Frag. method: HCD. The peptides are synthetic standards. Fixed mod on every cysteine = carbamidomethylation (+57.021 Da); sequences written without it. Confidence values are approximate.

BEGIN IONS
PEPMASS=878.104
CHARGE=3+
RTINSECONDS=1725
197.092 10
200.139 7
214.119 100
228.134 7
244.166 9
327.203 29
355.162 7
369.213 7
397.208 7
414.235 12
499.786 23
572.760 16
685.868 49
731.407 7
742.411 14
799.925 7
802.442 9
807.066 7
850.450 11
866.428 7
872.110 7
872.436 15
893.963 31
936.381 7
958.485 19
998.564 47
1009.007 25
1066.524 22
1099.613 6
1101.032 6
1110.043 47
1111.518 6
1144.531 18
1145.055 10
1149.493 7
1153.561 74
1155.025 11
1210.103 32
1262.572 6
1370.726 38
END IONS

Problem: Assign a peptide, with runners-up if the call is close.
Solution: VNLSSDTESTDLPSSTPVANSGTKPK
Estimated probability: 0.99

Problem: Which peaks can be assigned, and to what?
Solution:
b2-NH3 197.092
NL-CO internal 200.139
b2 214.119
NL internal 228.134
y2 244.166
b3 327.203
TPVA internal 369.213
b4-NH3 397.208
b4 414.235
y10++ 499.786
y14++ 685.868
y7 731.407
y15++ 742.411
y16++ 799.925
y8 802.442
y24+++ 807.066
y17++ 850.450
precursor-NH3+++ 872.436
y18++ 893.963
y19++ 958.485
y10 998.564
y20++ 1009.007
y21++ 1066.524
y11 1099.613
y22-H2O++ 1101.032
y22++ 1110.043
b11 1149.493
y23++ 1153.561
y24++ 1210.103
b12 1262.572
y14 1370.726